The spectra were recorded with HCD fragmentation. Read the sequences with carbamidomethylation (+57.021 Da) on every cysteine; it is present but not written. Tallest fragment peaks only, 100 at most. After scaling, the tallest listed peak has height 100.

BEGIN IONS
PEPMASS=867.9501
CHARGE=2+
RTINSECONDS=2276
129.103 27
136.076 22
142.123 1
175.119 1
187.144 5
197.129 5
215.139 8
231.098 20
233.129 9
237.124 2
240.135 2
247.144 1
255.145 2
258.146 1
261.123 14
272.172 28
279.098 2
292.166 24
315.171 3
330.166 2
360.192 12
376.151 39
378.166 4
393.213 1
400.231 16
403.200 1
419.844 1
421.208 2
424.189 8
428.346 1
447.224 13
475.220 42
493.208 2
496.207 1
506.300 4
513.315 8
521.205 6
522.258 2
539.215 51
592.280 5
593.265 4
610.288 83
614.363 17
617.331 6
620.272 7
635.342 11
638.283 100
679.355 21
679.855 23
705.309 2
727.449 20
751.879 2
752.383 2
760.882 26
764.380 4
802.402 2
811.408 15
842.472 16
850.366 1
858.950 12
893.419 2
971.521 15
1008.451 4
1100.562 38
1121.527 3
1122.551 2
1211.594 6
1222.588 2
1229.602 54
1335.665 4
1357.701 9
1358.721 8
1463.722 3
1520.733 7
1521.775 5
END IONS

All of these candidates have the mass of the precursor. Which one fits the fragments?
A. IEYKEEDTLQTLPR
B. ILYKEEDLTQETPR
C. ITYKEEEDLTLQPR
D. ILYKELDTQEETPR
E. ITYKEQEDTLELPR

Answer: C, ITYKEEEDLTLQPR. b and y ions matched to peaks: 8 for A, 5 for B, 25 for C, 5 for D and 13 for E.

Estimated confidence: high, 99%
Peaks accounted for:
Imm-Y 136.076
y1 175.119
a2 187.144
b2-H2O 197.129
b2 215.139
int KE-H2O 240.135
y2-NH3 255.145
int KE 258.146
y2 272.172
int YK 292.166
int DLT 330.166
b3-H2O 360.192
int TYK 393.213
y3 400.231
int YKE-H2O 403.200
int YKE 421.208
b7++ 447.224
b8-NH3++ 496.207
b4 506.300
y4 513.315
int TYKE 522.258
y5 614.363
b5-H2O 617.331
b5 635.342
y11++ 679.355
y11++ isotope 679.855
y6 727.449
y12-H2O++ 751.879
y12-NH3++ 752.383
y12++ 760.882
b6 764.380
y13-H2O++ 802.402
y13++ 811.408
y7 842.472
parent-H2O++ 858.950
b7 893.419
y8 971.521
b8 1008.451
y9 1100.562
b9 1121.527
y10-H2O 1211.594
b10 1222.588
y10 1229.602
b11 1335.665
y11 1357.701
b12 1463.722